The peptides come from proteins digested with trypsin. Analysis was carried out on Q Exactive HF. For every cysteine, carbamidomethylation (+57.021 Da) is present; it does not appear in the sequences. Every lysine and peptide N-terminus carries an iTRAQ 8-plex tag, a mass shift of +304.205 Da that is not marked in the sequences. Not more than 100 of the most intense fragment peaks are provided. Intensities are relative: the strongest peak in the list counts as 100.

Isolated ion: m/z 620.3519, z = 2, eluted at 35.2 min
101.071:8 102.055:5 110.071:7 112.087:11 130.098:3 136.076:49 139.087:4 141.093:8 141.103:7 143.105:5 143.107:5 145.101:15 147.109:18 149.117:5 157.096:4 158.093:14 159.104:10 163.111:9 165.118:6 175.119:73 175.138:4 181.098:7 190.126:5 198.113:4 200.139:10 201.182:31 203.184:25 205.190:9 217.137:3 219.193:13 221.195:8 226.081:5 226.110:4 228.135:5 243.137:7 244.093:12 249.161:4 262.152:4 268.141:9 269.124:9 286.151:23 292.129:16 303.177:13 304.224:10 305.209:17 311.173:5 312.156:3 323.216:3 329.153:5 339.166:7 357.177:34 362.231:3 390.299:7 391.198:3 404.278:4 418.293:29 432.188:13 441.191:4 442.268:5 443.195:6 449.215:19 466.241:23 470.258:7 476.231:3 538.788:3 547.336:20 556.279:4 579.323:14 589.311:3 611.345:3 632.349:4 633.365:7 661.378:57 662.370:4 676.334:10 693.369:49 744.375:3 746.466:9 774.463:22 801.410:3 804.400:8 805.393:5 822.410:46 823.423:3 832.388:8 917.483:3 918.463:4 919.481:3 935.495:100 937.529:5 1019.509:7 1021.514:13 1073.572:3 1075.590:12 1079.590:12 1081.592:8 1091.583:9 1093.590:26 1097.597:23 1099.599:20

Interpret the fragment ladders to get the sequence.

The neutral mass calculated from the precursor m/z 620.3519 and charge 2+ is 1238.689 Da.

y ions in order from the C-terminus, measured from water plus a proton (19.018):
y1 175.119: +156.101 = R
y2 303.177: +128.058 = Q
y3 466.241: +163.064 = Y
y4 579.323: +113.082 = L/I
y5 693.369: +114.046 = N
y6 822.410: +129.041 = E
End of the y ladder to MH+: 417.29 = L/I with the terminal +304.21

From a start of one proton (1.007), the b ions read from the N-terminal end:
b1 418.293: +417.286 = L/I with the terminal +304.21
b2 547.336: +129.043 = E
b3 661.378: +114.042 = N
b4 774.463: +113.085 = L/I
b5 937.529: +163.066 = Y
The gap from the last b ion to the whole peptide (MH+, less water) is 284.16, which corresponds to maybe Q + R; order not shown

Match = IENIYQR, mass (calc.) = 1238.693 Da. Caveat: nothing in these steps tells L from I.

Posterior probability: 99%
Interpreted peaks: 101.071 [immonium Q]; 102.055 [immonium E]; 112.087 [immonium R-NH3]; 136.076 [immonium Y]; 158.093 [y1-NH3]; 175.119 [y1]; 286.151 [y2-NH3]; 303.177 [y2]; 339.166 [int(ENI-H2O)]; 357.177 [int(ENI)]; 390.299 [a1]; 391.198 [int(NIY)]; 418.293 [b1]; 449.215 [y3-NH3]; 466.241 [y3]; 547.336 [b2]; 579.323 [y4]; 611.345 [precursor-H2O^2]; 661.378 [b3]; 676.334 [y5-NH3]; 693.369 [y5]; 746.466 [a4]; 774.463 [b4]; 804.400 [y6-H2O]; 805.393 [y6-NH3]; 822.410 [y6]; 937.529 [b5]